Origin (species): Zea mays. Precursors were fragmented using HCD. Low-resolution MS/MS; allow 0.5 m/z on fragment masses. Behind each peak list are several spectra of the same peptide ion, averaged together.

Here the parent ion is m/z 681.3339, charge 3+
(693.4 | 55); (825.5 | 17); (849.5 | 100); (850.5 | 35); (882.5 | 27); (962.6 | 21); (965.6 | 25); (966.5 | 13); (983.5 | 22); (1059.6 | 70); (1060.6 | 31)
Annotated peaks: y6+ (693.4); b8+ (825.5); y8+ (849.5); y8+ isotope (850.5); b9+ (882.5); y9+ (962.6); b10-H2O+ (965.6); b10-H2O+ isotope (966.5); b10+ (983.5); y10+ (1059.6); y10+ isotope (1060.6)
Candidate: ALHGGNFQGTPIGVSMDNAR
How sure: fairly confident, 90%
Competing matches: none found
Molecular formula: C86H136N28O28S; Calculated monoisotopic mass: 2040.9800 Da; Explained intensity: 100%; From protein: Phenylalanine/tyrosine ammonia-lyase (PAL1, Q8VXG7); Protein's organism: Zea mays